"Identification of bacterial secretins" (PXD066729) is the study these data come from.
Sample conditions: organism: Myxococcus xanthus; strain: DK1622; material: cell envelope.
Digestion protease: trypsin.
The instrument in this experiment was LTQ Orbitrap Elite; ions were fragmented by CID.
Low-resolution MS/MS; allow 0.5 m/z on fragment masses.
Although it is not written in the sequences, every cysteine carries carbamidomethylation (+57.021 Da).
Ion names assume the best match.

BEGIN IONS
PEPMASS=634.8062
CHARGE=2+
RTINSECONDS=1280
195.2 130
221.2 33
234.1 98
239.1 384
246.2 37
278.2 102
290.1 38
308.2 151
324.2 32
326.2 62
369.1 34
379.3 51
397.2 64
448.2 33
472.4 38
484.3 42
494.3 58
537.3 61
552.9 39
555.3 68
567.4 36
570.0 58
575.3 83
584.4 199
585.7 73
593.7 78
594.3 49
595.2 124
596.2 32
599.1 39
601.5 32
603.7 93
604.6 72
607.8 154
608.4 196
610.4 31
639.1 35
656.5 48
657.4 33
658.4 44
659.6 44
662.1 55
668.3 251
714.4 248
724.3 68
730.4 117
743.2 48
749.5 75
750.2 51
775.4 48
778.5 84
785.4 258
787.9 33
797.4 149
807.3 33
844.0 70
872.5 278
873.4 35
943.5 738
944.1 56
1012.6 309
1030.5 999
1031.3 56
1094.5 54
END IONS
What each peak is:
494.3	y(4)
657.4	y(5)
714.4	y(6)
785.4	y(7)
872.5	y(8)
943.5	y(9)
472.4	y(9)(2+)
1030.5	y(10)
584.4	y(11)(2+)
239.1	b(2)
326.2	b(3)
397.2	b(4)
484.3	b(5)
555.3	b(6)
278.2	b(6)(2+)
775.4	b(8)
1094.5	b(11)
575.3	y(11)-18(2+)
221.2	b(2)-18
308.2	b(3)-18
379.3	b(4)-18
537.3	b(6)-18
594.3	b(7)-18
369.1	a(4)
873.4	y(8)+i
1031.3	y(10)+i
Plausible peptides:
- THSASAGYGYVR (firm, 99%)
Modified residues: none | Elemental formula: C55H81N17O18 | Theoretical neutral mass: 1267.5945 Da | Intensity explained: 59% | Cleavages seen: 9 of 11 | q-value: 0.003 | Protein: Lipoprotein (HNV28_19810, A0A7Y4MSJ5) | Observed mass: 1267.598 Da | Stretches of unproven order: G9-V11